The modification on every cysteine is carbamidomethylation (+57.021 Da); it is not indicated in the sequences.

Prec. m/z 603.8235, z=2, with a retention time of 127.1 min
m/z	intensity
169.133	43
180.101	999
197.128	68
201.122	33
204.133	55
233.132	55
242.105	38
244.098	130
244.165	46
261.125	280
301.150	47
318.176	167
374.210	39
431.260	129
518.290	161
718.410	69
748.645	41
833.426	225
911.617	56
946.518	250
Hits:
1) LM[Oxidation]IDSISLNGK 0.50
2) LM[Oxidation]IDSISINGK 0.50
The I/L forms fit the peaks equally well.
Neutral mass: 1205.632 Da
Assigned peaks (best match): 197.128: b2-CH4SO; 201.122: internal SI; 204.133: y2; 233.132: a2; 261.125: b2; 301.150: y3-NH3; 318.176: y3; 374.210: b3; 431.260: y4; 518.290: y5; 718.410: y7; 833.426: y8; 946.518: y9

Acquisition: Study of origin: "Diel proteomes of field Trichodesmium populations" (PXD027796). Field populations of the nitrogen-fixing cyanobacterium Trichodesmium were sampled over a diel cycle in the subtropical Atlantic to follow day-night oscillations of the proteome. Colonies were collected in biological triplicate at several time points, and the study asks how photosynthesis and nitrogen fixation can occur together during the day. Hand-picked colonies rinsed in filtered seawater, collected on 0.2 µm filters and flash frozen; SDS protein extraction, tube-gel trypsin digestion; 4 h C18 nanoLC gradient on a Q Exactive HF, MS1 m/z 380-1280, data-dependent acquisition. Experimental condition: organism: Trichodesmium; material: colonies of mixed morphology; setting: open ocean surface, subtropical Atlantic; extract: SDS protein extract, tryptic digest. Cleavage enzyme: trypsin. The spectra were recorded on Q Exactive HF.